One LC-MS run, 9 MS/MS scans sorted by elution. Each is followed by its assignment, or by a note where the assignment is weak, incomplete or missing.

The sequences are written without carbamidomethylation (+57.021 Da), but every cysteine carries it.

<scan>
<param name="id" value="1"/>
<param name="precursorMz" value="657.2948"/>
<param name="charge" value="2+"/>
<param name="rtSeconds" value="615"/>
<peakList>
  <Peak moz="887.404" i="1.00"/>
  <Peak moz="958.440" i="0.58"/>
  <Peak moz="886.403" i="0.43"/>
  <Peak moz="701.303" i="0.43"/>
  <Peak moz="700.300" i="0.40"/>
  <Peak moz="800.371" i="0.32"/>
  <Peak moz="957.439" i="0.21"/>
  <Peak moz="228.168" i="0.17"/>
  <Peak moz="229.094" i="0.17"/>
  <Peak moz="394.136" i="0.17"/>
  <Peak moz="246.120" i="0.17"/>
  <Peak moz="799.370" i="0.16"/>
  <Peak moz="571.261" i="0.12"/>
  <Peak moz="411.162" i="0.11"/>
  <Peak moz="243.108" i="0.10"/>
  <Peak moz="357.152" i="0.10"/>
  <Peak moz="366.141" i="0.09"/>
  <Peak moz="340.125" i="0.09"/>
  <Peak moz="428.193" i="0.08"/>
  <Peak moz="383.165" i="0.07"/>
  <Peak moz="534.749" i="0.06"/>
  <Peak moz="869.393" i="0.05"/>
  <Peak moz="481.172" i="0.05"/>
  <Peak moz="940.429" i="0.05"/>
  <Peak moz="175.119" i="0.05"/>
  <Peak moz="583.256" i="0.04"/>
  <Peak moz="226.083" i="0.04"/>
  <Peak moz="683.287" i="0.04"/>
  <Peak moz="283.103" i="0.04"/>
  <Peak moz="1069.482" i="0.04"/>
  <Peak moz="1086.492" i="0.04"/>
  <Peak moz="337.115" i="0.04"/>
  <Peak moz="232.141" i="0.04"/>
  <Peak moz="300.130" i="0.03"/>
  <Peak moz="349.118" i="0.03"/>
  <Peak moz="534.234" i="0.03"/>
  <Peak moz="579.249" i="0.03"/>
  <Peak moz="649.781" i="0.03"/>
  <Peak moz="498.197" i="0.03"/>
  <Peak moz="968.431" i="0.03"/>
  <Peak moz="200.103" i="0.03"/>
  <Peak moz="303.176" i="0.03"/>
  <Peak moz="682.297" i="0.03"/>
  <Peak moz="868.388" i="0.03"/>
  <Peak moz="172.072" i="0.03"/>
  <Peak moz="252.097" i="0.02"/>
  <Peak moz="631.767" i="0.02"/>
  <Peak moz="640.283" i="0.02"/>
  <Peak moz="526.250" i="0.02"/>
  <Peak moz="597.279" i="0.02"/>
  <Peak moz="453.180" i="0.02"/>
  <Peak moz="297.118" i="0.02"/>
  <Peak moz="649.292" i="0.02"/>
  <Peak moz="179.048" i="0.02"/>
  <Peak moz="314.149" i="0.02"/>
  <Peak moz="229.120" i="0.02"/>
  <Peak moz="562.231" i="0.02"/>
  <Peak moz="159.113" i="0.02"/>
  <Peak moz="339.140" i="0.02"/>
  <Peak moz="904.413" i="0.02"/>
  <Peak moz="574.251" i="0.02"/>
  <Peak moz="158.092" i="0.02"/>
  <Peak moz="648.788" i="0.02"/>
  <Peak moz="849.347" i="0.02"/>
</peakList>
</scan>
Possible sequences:
  GGNQASVENGN[-17.0265]AGR, 50%
  GGNQASVEN[-17.0265]GNAGR, 25%
Fragment annotation (best match):
886.403 → y9
700.300 → y7
957.439 → y10
229.094 → b3
799.370 → y8
571.261 → y6
411.162 → b5-NH3
357.152 → b4
340.125 → b4-NH3
428.193 → b5
383.165 → y4-NH3
175.119 → y1
226.083 → int(GN[-17.0265]A)
283.103 → int(GN[-17.0265]AG)
232.141 → y2
300.130 → int(GNQ)
498.197 → b6-NH3
303.176 → y3
682.297 → y7-H2O
868.388 → y9-H2O
649.292 → precursor-NH3(2+)+i
314.149 → int(NQA)
339.140 → b4-H2O
158.092 → y1-NH3
648.788 → precursor-NH3(2+)

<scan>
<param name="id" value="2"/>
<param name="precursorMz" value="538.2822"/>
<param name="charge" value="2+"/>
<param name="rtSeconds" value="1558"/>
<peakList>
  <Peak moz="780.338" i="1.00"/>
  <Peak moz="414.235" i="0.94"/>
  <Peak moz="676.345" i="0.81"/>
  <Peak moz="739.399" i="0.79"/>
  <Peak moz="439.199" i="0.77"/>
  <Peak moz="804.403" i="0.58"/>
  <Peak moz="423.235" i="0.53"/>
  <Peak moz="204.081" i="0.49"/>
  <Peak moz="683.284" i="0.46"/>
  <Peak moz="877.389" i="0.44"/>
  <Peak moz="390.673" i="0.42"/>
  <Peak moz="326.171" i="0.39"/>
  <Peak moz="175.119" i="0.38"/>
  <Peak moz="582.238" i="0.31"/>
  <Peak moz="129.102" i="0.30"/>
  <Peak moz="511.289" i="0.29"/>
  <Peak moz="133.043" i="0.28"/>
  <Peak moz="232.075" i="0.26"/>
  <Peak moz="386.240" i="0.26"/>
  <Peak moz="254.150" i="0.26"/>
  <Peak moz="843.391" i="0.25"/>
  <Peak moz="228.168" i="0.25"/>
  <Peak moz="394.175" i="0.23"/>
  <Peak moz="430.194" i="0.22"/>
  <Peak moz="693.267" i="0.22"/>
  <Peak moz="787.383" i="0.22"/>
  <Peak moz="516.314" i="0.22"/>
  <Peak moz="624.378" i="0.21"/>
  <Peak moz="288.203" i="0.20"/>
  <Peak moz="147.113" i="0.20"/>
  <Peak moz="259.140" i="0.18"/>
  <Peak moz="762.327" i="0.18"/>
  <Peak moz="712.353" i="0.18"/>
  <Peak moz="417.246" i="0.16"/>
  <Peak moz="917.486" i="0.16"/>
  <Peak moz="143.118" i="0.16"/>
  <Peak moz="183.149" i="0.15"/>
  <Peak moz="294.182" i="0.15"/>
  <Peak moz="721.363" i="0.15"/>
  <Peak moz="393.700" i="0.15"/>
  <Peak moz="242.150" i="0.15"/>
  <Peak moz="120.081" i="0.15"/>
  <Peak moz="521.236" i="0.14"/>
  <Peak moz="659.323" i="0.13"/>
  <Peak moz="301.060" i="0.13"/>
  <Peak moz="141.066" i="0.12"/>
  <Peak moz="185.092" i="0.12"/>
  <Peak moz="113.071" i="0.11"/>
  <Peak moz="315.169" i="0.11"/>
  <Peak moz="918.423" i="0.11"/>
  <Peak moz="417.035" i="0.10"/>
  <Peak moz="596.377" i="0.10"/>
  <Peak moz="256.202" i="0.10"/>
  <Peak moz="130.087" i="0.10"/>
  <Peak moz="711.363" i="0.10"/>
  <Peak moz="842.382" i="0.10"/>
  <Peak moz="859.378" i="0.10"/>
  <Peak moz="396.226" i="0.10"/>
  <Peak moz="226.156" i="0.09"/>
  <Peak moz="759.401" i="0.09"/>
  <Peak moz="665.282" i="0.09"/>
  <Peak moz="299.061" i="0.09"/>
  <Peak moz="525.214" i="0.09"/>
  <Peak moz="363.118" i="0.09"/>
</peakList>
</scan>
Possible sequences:
  GTLQCVELR, 99%
PTMs: only the fixed ones | Molecular formula: C44H78N14O15S
Fragment annotation:
676.345 → y5
804.403 → y6
175.119 → y1
133.043 → C(cam) immonium
254.150 → b3-H2O
787.383 → y6-NH3
516.314 → y4
288.203 → y2
417.246 → y3
917.486 → y7
393.700 → y6-H2O(2+)
659.323 → b6
141.066 → b2-H2O

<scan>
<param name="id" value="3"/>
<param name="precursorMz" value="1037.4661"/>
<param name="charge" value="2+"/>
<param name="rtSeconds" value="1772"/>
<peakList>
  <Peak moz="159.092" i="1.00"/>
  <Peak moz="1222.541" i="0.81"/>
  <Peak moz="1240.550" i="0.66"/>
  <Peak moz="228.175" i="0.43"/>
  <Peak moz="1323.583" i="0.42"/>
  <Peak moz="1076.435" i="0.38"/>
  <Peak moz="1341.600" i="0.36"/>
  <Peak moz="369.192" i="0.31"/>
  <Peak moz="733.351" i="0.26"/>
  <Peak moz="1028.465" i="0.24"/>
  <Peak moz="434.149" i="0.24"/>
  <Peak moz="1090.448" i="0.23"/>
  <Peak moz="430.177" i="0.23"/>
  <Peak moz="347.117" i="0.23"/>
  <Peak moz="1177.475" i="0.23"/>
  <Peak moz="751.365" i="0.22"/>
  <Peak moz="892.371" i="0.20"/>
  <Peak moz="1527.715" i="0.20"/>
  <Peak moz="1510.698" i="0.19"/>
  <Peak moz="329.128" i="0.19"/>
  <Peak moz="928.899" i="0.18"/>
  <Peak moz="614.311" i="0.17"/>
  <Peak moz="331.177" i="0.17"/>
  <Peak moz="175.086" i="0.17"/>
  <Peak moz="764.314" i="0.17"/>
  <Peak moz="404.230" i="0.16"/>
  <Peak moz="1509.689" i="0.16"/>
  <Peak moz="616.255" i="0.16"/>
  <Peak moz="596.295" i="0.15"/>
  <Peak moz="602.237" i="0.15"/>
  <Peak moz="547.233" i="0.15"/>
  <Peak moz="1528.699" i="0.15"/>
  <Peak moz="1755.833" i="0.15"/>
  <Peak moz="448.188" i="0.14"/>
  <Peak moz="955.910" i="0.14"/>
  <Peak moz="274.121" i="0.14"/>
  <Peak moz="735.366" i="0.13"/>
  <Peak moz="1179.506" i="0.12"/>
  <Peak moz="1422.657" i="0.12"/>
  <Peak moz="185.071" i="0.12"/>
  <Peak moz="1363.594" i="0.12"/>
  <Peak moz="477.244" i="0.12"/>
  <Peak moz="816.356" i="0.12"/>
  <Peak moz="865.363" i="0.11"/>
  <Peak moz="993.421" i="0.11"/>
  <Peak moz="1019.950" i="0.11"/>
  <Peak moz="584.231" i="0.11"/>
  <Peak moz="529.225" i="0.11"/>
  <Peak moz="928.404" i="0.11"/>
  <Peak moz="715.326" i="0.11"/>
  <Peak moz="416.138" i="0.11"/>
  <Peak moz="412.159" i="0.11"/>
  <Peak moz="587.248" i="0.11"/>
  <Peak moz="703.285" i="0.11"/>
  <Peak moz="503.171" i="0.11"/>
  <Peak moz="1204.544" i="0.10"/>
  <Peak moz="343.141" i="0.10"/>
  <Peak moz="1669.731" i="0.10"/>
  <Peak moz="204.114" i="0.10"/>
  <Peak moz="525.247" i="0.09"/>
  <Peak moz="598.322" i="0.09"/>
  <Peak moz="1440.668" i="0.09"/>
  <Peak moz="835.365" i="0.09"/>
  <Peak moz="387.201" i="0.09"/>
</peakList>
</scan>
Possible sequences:
  ISWCSVTPNYDHHGAW[+15.9949]K, 70%
Fragment annotation:
159.092 → W immonium
1222.541 → y10-H2O
1240.550 → y10
1323.583 → b11
1341.600 → y11
369.192 → b3-H2O
1028.465 → precursor-H2O(2+)
434.149 → int(SWC)
347.117 → int(WC)
751.365 → y6
1527.715 → y13
1510.698 → y13-NH3
928.899 → y15-NH3(2+)
614.311 → y5
331.177 → y2-H2O
764.314 → int(PNYDHH)
1509.689 → y13-H2O
616.255 → b5-H2O
547.233 → b4
448.188 → int(CSVT)
955.910 → b16-NH3(2+)
274.121 → int(SW)
1422.657 → y12-H2O
477.244 → y4
816.356 → b7-H2O
529.225 → b4-H2O
928.404 → y15-H2O(2+)
715.326 → b6-H2O
416.138 → int(SWC-H2O)
1669.731 → y14-H2O
1440.668 → y12
835.365 → y14-H2O(2+)
387.201 → b3

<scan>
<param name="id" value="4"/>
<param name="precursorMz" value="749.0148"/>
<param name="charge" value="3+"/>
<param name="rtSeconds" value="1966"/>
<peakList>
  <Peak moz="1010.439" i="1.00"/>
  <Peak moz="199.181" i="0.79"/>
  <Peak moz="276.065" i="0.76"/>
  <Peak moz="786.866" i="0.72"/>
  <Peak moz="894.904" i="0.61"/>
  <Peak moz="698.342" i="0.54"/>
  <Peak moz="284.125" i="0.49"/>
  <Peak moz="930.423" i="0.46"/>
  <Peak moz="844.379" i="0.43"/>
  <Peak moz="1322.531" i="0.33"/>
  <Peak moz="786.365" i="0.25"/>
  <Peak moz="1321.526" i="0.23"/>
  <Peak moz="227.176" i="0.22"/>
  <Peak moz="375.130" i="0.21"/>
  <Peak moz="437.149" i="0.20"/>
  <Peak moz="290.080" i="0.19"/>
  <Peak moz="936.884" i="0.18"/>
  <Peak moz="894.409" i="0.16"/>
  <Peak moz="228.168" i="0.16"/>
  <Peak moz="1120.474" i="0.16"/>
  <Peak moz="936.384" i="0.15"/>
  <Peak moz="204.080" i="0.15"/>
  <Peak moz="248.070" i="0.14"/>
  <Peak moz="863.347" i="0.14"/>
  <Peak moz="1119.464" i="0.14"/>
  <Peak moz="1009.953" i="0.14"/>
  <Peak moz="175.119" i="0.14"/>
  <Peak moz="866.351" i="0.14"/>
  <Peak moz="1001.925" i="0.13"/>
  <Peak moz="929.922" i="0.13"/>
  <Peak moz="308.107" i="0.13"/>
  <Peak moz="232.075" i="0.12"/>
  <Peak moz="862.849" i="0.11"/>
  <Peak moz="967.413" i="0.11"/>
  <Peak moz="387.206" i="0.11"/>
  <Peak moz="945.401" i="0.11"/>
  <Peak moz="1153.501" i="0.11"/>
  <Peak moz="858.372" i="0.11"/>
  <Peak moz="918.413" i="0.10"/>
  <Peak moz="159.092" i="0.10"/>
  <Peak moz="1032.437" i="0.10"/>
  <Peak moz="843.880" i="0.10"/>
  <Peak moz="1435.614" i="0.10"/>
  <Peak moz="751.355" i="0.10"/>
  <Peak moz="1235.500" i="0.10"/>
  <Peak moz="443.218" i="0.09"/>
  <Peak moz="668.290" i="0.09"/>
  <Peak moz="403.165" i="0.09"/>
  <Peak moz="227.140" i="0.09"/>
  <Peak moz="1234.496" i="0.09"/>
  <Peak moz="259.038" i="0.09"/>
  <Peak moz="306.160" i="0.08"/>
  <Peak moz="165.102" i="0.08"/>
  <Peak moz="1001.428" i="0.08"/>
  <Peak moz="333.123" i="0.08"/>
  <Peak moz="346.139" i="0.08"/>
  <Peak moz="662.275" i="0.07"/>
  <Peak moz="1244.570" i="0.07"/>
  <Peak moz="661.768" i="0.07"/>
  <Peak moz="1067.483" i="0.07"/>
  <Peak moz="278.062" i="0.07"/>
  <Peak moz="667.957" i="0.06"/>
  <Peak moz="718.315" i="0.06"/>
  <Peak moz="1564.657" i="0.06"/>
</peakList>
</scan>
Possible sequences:
  LICATNGQTYRN[+0.9840]PCIFCR, 45%
  LICATN[+0.9840]GQTYRNPCIFCR, 35%
Fragment annotation (best match):
199.181 → a2
786.866 → y12(2+)
227.176 → b2
894.409 → y14(2+)
1009.953 → y16(2+)
175.119 → y1
1001.925 → y16-NH3(2+)+i
929.922 → y15(2+)
967.413 → y7
387.206 → b3
843.880 → y13(2+)
1001.428 → y16-NH3(2+)
333.123 → int(CAT)

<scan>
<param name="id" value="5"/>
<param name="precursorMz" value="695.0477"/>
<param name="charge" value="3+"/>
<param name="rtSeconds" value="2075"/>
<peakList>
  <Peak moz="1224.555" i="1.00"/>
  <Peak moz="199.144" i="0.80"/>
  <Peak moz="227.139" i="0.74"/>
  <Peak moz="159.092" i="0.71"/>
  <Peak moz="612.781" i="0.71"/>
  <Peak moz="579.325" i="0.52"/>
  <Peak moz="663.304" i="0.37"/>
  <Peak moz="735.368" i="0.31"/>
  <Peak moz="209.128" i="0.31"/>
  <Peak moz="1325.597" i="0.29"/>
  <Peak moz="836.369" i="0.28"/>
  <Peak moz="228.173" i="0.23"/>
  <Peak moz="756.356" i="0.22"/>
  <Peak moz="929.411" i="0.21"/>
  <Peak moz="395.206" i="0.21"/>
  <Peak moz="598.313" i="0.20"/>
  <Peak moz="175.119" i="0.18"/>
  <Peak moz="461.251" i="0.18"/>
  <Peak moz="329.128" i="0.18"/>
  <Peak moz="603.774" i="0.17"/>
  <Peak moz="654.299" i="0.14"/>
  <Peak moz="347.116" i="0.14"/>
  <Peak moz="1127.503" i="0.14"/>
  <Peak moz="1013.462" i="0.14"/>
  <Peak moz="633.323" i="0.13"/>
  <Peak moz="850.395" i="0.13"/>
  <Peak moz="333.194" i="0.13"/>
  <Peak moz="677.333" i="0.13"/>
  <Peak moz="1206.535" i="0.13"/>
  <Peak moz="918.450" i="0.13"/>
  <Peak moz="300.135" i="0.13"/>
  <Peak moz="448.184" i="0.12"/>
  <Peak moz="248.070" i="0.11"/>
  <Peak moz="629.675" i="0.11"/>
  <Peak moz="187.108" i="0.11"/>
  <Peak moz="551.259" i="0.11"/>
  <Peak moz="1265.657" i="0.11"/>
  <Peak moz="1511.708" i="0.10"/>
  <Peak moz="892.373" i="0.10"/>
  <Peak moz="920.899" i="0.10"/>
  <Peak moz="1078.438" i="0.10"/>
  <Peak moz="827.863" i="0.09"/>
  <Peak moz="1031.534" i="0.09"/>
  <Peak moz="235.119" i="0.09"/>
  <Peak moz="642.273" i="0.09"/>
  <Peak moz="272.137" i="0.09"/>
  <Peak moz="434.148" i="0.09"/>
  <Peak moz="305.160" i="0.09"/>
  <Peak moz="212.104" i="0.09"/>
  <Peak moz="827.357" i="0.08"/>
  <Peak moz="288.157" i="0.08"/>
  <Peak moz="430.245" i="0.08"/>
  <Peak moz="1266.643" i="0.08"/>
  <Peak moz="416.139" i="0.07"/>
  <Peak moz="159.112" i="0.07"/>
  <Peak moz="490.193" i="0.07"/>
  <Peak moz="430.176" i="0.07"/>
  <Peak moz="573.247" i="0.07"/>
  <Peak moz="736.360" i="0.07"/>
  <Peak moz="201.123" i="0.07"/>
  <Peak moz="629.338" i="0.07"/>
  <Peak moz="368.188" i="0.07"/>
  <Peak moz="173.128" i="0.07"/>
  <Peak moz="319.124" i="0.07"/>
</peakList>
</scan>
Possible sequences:
  VPHSLALVPHLGQLCVADR as its M+1 isotope, 50%
Fragment annotation:
175.119 → y1
633.323 → y11(2+)
918.450 → y8
629.675 → y17(3+)+i
1265.657 → y11
1031.534 → y9
272.137 → y2-H2O
629.338 → y17(3+)

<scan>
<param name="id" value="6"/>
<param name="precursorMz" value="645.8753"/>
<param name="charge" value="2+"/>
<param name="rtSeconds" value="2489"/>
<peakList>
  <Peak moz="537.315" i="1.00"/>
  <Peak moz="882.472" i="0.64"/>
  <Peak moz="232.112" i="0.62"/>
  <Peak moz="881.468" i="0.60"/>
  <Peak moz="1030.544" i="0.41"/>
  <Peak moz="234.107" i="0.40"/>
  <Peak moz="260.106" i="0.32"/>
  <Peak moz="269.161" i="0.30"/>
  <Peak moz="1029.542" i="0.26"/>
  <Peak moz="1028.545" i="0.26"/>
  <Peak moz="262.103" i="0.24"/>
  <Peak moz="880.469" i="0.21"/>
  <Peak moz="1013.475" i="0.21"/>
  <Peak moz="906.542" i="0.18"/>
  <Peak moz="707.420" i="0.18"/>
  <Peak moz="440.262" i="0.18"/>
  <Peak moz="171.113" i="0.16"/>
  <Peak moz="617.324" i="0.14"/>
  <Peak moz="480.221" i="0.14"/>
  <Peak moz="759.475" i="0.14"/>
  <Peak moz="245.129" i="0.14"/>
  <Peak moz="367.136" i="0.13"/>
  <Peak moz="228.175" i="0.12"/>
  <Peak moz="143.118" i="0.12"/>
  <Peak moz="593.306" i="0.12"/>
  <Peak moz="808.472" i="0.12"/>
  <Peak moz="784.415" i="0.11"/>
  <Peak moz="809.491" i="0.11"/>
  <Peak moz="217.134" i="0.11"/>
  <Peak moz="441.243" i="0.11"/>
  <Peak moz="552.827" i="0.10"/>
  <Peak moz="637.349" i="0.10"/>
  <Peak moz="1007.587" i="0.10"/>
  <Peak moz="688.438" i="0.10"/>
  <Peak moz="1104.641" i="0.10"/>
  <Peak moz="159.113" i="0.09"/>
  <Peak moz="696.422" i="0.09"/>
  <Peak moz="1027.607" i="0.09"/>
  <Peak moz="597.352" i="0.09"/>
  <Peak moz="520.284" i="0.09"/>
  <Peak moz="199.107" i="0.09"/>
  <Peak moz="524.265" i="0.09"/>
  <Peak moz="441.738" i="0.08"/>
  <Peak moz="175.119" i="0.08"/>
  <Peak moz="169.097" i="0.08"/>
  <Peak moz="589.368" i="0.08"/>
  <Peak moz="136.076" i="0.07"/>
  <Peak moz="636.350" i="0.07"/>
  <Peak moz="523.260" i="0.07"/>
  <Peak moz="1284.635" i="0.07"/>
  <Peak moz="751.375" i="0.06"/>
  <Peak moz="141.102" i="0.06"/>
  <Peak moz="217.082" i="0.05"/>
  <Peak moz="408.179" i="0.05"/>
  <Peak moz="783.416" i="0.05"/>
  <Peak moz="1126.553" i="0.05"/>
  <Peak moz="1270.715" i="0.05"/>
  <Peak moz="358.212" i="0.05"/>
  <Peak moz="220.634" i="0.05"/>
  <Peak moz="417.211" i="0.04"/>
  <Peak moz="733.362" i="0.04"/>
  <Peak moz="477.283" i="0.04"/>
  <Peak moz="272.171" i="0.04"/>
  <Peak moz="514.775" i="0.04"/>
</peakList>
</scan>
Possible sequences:
  SVPTFAVTSLLR, 90%
PTMs: none | Molecular formula: C59H99N15O17
Fragment annotation:
906.542 → y8
759.475 → y7
552.827 → y10(2+)
1007.587 → y9
688.438 → y6
1104.641 → y10
159.113 → a2
175.119 → y1
169.097 → b2-H2O
589.368 → y5

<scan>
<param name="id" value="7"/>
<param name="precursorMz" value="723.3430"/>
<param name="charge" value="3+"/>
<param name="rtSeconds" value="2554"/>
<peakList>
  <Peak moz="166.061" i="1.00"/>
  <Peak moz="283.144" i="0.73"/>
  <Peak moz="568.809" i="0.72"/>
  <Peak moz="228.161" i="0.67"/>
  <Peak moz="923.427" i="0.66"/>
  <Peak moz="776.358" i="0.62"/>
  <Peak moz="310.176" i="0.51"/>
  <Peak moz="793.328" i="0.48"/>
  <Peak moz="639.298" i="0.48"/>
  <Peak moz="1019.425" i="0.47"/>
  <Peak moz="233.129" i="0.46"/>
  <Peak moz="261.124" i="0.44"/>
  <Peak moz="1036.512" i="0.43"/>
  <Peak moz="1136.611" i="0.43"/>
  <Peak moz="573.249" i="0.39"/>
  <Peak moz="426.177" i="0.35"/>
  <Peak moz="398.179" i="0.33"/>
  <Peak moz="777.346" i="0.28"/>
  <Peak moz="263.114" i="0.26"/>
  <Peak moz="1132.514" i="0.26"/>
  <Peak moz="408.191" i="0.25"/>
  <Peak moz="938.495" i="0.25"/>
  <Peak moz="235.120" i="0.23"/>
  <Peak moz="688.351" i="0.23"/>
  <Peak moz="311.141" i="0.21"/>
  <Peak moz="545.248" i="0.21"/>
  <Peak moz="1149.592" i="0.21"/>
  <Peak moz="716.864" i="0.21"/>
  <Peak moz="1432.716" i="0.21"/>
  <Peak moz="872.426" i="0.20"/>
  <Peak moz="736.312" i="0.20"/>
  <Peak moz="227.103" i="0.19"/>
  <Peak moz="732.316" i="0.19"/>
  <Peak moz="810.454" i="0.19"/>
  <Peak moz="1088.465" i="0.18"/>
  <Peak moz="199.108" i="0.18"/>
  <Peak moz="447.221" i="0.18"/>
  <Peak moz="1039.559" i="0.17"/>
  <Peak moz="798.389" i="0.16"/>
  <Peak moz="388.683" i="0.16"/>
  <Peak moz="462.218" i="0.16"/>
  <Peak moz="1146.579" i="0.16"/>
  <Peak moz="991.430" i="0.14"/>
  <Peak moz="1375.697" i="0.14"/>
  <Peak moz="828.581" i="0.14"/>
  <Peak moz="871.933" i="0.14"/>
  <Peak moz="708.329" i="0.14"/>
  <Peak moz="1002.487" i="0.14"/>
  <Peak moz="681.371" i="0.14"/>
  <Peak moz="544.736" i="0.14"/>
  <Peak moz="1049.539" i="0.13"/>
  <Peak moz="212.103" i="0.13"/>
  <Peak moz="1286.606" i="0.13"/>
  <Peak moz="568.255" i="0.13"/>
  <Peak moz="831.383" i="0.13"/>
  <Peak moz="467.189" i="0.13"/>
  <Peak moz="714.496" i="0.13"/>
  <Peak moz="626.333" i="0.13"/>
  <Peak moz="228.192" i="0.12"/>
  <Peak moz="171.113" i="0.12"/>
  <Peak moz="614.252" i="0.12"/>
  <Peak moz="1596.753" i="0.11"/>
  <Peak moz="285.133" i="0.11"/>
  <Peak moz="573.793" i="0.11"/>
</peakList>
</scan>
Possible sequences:
  [+27.9949]-HPYFYGPELLFHAEEYK, 80%
Fragment annotation:
166.061 → b1
283.144 → int(YF-CO)
923.427 → y7
776.358 → y6
310.176 → y2
793.328 → b6
639.298 → y5
1019.425 → b8
233.129 → int(PY-CO)
261.124 → int(PY)
1036.512 → y8
573.249 → b4
426.177 → b3
398.179 → a3
263.114 → b2
1132.514 → b9
408.191 → int(PYF)
235.120 → a2
688.351 → y11(2+)
311.141 → int(YF)
545.248 → a4
1149.592 → y9
716.864 → y12(2+)
1432.716 → y12
736.312 → b5
227.103 → int(PE)
199.108 → int(PE-CO)
798.389 → y13(2+)
388.683 → y6(2+)
462.218 → y7(2+)
991.430 → a8
1375.697 → y11
871.933 → y14(2+)
568.255 → y4
467.189 → int(HAEE)
285.133 → int(FH)

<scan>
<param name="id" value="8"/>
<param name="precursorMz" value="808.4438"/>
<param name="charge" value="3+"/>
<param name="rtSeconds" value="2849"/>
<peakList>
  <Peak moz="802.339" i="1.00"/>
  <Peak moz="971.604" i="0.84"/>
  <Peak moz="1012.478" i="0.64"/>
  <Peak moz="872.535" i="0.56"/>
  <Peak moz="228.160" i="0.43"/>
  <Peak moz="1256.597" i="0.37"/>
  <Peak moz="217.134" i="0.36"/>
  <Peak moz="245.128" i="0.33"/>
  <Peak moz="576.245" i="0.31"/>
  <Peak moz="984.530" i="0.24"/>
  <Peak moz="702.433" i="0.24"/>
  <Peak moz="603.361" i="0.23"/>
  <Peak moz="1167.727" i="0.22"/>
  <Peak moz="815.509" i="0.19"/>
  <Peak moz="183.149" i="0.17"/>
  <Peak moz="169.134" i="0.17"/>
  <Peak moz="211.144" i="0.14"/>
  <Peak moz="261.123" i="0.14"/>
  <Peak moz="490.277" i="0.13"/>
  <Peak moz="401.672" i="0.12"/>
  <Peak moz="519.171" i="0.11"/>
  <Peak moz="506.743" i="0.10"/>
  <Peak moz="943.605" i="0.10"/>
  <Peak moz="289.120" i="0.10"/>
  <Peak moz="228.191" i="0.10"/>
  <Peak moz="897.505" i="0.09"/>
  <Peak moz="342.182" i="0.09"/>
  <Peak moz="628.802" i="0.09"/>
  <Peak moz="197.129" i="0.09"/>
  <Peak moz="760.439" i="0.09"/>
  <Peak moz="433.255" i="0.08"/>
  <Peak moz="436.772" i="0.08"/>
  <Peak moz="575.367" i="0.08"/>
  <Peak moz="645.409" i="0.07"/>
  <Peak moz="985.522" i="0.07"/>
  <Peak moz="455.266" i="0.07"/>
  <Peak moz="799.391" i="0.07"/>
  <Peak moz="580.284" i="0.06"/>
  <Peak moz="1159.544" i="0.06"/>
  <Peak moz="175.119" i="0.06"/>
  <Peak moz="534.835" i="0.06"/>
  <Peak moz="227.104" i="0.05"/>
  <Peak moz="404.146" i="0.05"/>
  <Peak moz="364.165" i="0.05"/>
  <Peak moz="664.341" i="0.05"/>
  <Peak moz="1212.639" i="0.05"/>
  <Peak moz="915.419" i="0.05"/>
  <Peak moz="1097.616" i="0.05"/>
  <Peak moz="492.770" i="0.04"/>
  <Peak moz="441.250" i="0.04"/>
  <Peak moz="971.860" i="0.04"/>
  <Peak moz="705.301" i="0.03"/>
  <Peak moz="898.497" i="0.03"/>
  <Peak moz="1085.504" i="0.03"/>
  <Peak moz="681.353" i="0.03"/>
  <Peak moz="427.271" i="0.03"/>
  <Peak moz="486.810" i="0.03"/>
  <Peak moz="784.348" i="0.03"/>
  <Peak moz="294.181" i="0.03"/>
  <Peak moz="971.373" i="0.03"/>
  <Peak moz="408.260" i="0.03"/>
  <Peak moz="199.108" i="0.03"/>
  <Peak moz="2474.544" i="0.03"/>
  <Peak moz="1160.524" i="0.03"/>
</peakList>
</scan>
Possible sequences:
  [+26.0157]-AVVHGIVLGVPVPFPIPEPDGCK, 65%
Fragment annotation:
802.339 → y7
971.604 → b10
1012.478 → y9
872.535 → b9
1256.597 → y11
217.134 → b4(2+)
245.128 → int(PF)
576.245 → y5
702.433 → b7
603.361 → b6
1167.727 → b12
815.509 → b8
183.149 → int(PI-CO)
169.134 → a2
211.144 → int(PI)
490.277 → b5
401.672 → y7(2+)
506.743 → y9(2+)
943.605 → a10
342.182 → int(PFP)
628.802 → y11(2+)
197.129 → b2
433.255 → b4
436.772 → b9(2+)
575.367 → a6
455.266 → int(PFPI)
1159.544 → y10
534.835 → b11(2+)
227.104 → int(PE)
364.165 → y3
915.419 → y8
441.250 → int(PVPF)
294.181 → int(PVP)
408.260 → b8(2+)
199.108 → int(PE-CO)

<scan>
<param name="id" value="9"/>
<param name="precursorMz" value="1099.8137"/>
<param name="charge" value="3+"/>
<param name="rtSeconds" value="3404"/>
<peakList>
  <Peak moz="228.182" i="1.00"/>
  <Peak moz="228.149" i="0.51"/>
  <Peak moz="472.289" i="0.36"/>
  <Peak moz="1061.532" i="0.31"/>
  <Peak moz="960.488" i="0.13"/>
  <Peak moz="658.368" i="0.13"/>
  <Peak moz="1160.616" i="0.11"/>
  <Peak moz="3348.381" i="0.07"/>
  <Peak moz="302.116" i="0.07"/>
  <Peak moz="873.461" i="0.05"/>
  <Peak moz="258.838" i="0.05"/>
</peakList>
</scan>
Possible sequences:
  WDMEDIMLMGDFNAGCSYVTSSQWPSIR as its M+1 isotope, 90%
PTMs: only the fixed ones | Molecular formula: C143H210N36O46S4
Fragment annotation:
472.289 → y4
1061.532 → y9
960.488 → y8
658.368 → y5
1160.616 → y10
302.116 → b2
873.461 → y7

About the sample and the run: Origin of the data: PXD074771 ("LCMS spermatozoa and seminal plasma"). Origin (species): Equus caballus. Paired proteomic comparison of seminal plasma and spermatozoa fractions obtained from the same ejaculates of adult stallions. The aim is to compare abundance-based functional specialization between the two semen compartments. Recorded for this sample: material: seminal plasma. Peptides were produced with trypsin as the protease. Spectra from Q Exactive HF, fragmentation method HCD.